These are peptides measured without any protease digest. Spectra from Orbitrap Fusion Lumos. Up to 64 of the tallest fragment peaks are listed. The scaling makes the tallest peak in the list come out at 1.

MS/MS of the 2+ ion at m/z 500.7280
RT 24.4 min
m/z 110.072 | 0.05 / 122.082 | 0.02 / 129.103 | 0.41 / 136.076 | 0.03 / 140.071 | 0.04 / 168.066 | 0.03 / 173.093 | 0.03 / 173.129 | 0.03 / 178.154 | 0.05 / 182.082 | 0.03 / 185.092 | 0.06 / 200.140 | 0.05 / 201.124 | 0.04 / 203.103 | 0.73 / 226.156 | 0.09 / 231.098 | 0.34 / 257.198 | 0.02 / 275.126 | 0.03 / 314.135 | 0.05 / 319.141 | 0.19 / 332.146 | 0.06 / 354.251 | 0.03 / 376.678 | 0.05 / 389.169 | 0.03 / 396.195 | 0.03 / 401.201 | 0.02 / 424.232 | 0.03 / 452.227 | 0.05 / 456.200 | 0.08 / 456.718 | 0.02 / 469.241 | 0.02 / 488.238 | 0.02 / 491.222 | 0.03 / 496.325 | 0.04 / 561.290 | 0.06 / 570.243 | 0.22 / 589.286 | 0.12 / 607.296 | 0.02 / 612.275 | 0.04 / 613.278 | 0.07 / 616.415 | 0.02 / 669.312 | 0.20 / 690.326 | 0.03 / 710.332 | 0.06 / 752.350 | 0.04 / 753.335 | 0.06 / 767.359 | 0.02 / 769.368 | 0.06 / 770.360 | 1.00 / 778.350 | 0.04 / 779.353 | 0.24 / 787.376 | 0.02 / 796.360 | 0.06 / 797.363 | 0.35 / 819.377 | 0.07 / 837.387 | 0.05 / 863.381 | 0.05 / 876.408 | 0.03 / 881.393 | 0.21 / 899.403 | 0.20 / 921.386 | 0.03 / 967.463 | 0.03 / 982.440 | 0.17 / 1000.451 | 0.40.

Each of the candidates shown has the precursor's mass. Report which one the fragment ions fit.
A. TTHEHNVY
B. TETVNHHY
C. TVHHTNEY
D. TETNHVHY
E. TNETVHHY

B, which is TETVNHHY.

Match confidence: 99%
Marked peaks:
770.360: y6
203.103: a2
1000.451: prec
231.098: b2
570.243: y4
881.393: y7-18
669.312: y5
899.403: y7
319.141: y2
456.200: y3
819.377: b7
332.146: b3
753.335: y6-17
110.072: Imm-H
452.227: internal TVNH
314.135: b3-18
376.678: y6-18(2+)
752.350: y6-18
201.124: internal TV
173.129: internal TV-28
389.169: internal NHH
136.076: Imm-Y
182.082: y1
275.126: internal HH
488.238: internal VNHH